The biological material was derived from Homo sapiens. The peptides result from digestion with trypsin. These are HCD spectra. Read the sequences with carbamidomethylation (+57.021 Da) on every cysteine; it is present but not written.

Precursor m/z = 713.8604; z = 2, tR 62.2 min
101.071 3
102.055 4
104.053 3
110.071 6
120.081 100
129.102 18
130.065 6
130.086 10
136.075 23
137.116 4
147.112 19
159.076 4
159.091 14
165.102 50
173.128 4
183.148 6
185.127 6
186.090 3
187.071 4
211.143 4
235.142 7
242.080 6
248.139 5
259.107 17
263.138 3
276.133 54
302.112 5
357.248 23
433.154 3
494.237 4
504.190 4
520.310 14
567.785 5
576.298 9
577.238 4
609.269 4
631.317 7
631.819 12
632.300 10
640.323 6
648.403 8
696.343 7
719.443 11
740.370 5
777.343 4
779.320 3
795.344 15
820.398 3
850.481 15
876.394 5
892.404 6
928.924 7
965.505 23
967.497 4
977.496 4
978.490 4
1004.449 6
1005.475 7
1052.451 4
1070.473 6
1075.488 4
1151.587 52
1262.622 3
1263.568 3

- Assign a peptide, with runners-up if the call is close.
  FQWDMAKYPIK
Match confidence: very high

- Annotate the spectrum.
  y1 = 147.11 | y3 = 357.25 | y4 = 520.31 | y5 = 648.40 | y6 = 719.44 | y7 = 850.48 | y8 = 965.51 | y9 = 1151.59 | y9++ = 576.30 | y10++ = 640.32 | b2 = 276.13 | b4 = 577.24 | b6 = 779.32 | b8 = 1070.47 | y1-H2O = 129.10 | y1-NH3 = 130.09 | y9-NH3++ = 567.79 | y10-H2O++ = 631.32 | y10-NH3++ = 631.82 | b2-NH3 = 259.11 | b10-NH3++ = 632.30 | a2 = 248.14 | PI-CO internal = 183.15 | PI internal = 211.14 | WD internal = 302.11 | WDM internal = 433.15 | MAKY internal = 494.24 | WDMA internal = 504.19 | Imm-Q = 101.07 | Imm-M = 104.05 | Imm-F = 120.08 | Imm-Y = 136.08 | Imm-W = 159.09

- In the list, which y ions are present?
  y1, y3, y4, y5, y6, y7, y8, y9 and y10.

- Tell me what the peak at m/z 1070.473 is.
  m/z 1070.473 is labelled b8, which refers to the first 8 residues (FQWDMAKY), charge 1+.

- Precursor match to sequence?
  The calculated m/z comes out at 713.8630, for an error of -3.7 ppm.